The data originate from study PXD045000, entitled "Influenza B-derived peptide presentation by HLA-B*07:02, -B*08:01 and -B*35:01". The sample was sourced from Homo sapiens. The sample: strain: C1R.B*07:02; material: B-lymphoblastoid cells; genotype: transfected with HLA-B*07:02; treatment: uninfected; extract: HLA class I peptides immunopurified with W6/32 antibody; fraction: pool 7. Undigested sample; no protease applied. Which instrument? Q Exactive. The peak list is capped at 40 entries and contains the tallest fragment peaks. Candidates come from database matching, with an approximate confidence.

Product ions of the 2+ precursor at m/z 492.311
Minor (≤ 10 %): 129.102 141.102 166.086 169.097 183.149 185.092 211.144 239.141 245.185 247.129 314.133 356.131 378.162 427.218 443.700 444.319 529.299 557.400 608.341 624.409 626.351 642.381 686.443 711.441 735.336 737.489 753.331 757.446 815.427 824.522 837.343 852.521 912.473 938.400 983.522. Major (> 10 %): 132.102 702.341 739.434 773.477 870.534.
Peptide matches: {"IPSEIKALL": "very strong, 98%"}
Formula: C46H82N10O13; Calculated monoisotopic mass: 982.6063 Da; Share of listed intensity explained: 64%; Protein match: cAMP-responsive element-binding protein-like 2 (CREBL2, O60519); Position in protein: 84-92; Observed mass: 982.607 Da
Peaks accounted for:
- y1 +L, 132.102
- y2 +L, 245.185
- y4 +KA, 444.319
- y5 +I, 557.400
- y6 +E, 686.443
- y7 +S, 773.477
- y8 +P, 870.534
- b2 +IP, 211.144
- b4 +SE, 427.218
- b7 +IKA, 739.434
- b8 +L, 852.521
- a2, 183.149
- a7, 711.441
- a8, 824.522
- internal-PS, 185.092
- internal-PSE, 314.133
- internal-PSEIKA, 626.351